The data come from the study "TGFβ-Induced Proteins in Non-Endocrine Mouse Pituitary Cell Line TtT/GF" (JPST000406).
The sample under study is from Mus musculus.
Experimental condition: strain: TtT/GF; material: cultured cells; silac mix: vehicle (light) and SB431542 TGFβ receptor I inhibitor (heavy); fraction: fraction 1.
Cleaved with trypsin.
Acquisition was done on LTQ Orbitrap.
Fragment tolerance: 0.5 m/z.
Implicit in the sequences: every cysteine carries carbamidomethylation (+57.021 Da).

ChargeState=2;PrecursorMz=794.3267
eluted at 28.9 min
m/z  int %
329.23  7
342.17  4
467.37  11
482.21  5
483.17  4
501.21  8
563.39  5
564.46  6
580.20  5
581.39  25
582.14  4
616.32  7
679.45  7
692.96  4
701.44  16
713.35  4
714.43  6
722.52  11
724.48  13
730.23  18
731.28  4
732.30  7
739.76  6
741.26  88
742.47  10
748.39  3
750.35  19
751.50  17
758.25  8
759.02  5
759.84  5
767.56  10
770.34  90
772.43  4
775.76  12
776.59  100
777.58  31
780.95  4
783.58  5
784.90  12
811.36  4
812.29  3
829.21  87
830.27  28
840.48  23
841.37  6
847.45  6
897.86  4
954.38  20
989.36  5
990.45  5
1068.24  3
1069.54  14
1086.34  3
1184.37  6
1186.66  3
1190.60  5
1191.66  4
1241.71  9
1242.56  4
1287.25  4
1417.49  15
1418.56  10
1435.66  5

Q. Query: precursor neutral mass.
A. 1586.639 Da, which is the difference m/z − 1.00728 multiplied by 2.

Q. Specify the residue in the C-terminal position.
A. Lysine [K].

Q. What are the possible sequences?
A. EGCGDDNVCNSNLK[Label:13C(6)]
Confidence: 99%

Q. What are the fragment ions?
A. 329.23 (b3-H2O), 467.37 (y4), 501.21 (b5-H2O), 563.39 (y5-H2O), 581.39 (y5), 616.32 (b6-H2O), 701.44 (y12^2+), 730.23 (b7-H2O), 741.26 (y6), 748.39 (b7), 840.48 (y7), 841.37 (y7 isotope), 847.45 (b8), 954.38 (y8), 989.36 (b9-H2O), 990.45 (b9-NH3), 1069.54 (y9), 1241.71 (y11), 1242.56 (y11 isotope), 1417.49 (b13-H2O), 1435.66 (b13)

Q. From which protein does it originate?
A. Integrin alpha-6 (Itga6, Q61739), residues 624 to 637 (other genes whose proteins hold it: 1).

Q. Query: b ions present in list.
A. b7, b8 and b13.

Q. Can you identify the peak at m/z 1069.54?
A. Ion: y9. m/z: 1069.54. Corresponds to the last 9 residues (DNVCNSNLK), charge 1+.

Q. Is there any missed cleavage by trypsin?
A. Missed cleavages: none.